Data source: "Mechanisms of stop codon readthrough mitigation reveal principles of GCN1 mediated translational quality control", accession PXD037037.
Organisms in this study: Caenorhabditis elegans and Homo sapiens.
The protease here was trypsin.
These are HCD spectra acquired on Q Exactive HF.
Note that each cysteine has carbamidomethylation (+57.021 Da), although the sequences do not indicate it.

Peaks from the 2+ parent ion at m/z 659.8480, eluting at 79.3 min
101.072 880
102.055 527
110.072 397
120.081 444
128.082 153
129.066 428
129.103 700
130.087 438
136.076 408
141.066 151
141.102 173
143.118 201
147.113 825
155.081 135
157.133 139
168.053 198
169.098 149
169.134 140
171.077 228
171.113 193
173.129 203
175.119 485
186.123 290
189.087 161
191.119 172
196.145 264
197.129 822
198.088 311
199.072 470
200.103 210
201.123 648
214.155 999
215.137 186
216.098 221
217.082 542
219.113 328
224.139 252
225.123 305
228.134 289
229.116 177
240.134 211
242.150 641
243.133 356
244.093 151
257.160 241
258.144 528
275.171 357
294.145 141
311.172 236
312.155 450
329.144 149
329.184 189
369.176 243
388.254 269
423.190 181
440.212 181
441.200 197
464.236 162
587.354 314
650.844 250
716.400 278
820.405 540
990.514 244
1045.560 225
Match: QSLGIGGLESTEK
Confidence: 90%
PTMs: none; Chemical formula: C55H95N15O22; Calculated monoisotopic mass: 1317.6776 Da; Error: +2.9 ppm; Share of listed intensity explained: 36%; Cleavages seen: 5 of 12; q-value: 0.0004
Peaks accounted for: 101.072 a1+; 102.055 immonium E; 129.103 y1-H2O+; 130.087 y1-NH3+; 147.113 y1+; 198.088 b2-H2O+; 199.072 b2-NH3+; 216.098 b2+; 228.134 int GIG; 258.144 y2-H2O+; 311.172 b3-H2O+; 312.155 b3-NH3+; 329.184 b3+; 369.176 b4-NH3+; 464.236 y4+; 650.844 parent-H2O++; 820.405 y8+; 990.514 y10+